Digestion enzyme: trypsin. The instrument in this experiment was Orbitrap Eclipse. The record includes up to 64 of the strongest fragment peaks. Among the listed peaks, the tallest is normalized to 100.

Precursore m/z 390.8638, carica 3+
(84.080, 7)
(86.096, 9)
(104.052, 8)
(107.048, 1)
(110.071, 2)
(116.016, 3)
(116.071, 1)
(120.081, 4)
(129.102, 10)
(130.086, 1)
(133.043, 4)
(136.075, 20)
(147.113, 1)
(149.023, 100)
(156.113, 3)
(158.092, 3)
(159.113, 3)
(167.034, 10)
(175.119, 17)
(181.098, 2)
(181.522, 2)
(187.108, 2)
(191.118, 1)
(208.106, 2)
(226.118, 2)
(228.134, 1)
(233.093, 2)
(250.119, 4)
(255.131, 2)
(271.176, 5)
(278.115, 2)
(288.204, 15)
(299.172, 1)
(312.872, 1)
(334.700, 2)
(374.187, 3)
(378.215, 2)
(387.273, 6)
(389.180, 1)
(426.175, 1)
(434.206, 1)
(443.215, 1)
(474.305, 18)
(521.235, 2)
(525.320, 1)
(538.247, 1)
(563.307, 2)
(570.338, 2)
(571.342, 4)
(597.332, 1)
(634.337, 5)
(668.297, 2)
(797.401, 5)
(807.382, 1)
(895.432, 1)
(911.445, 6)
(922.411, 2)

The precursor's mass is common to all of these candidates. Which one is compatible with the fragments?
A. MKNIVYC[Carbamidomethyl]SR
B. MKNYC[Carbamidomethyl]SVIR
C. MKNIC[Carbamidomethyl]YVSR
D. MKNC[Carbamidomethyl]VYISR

Answer B: MKNYC[Carbamidomethyl]SVIR.

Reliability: very high
Peaks accounted for: 84.080 = imm. K-NH3, 86.096 = imm. L/I, 104.052 = imm. M, 133.043 = imm. C(cam), 136.075 = imm. Y, 158.092 = y1-NH3, 175.119 = y1, 271.176 = y2-NH3, 288.204 = y2, 374.187 = b3, 387.273 = y3, 474.305 = y4, 634.337 = y5, 797.401 = y6, 911.445 = y7